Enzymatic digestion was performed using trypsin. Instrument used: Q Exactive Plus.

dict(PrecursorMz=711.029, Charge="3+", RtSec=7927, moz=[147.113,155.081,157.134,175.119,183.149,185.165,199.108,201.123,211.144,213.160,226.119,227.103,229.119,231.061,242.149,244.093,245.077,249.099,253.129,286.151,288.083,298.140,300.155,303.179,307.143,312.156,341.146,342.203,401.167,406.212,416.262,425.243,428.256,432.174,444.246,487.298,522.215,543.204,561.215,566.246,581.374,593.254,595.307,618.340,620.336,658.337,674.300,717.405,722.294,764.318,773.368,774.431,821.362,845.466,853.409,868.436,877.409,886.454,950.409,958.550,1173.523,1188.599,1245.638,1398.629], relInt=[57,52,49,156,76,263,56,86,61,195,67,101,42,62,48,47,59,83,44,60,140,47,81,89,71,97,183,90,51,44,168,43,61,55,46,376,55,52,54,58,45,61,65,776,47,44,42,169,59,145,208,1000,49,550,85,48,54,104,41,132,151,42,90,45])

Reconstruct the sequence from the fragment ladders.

The neutral mass calculated from the precursor m/z 711.029 and charge 3+ is 2130.065 Da.

The y ladder begins at 19.018 (water plus a proton) and is read from the C-terminus:
y1 175.119: +156.101 = R
y2 303.179: +128.060 = Q
y3 416.262: +113.083 = L/I
y4 487.298: +71.036 = A
y5 618.340: +131.042 = M
y6 717.405: +99.065 = V
y7 774.431: +57.026 = G
y8 845.466: +71.035 = A
y9 958.550: +113.084 = L/I
y11 1188.599: +230.049 = possibly D + D
y12 1245.638: +57.039 = G
What is left from the last y ion to MH+: 885.43 = a stretch of undetermined residues

b series (read from the N-terminus; start 1.007, a proton):
b2 213.160: +212.153 = a gap consistent with L/I + V
b3 342.203: +129.043 = E
b(n) 658.337: +316.134 = a gap consistent with C(+57.02) + R
b(n) 773.368: +115.031 = D
b(n) 886.454: +113.086 = L/I
b(n) 1173.523: +287.069 = a stretch of undetermined residues

What the steps support is <gap 212.153>E<gap 316.134>DLG<gap 230.049>LAGVMALQR; they leave the rest open. L stands for leucine or isoleucine, which have the same mass.

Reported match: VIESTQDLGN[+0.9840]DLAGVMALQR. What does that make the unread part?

VI accounts for the 212.153 gap (calc. 212.152).
STQ accounts for the 316.134 gap (calc. 316.138).
N[+0.9840]D accounts for the 230.049 gap (calc. 230.054).
Its calculated mass is 2130.063 Da, and the precursor gives 2130.065.

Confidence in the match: 0.95
Peak assignments:
y7	774.431
y5	618.340
y8	845.466
y4	487.298
a2	185.165
b7	773.368
b2	213.160
y6	717.405
y3	416.262
y1	175.119
b11	1173.523
int(GN[+0.9840]D)	288.083
y9	958.550
b8	886.454
b3	342.203
y12	1245.638
y2	303.179
int(DL-CO)	201.123
int(DLA)	300.155
int(N[+0.9840]D)	231.061
y2-NH3	286.151
int(STQD)	432.174
int(DLGN[+0.9840])	401.167
b8-H2O	868.436
int(LQ)	242.149
int(QD)	244.093
b6	658.337
int(DL)	229.119
y11	1188.599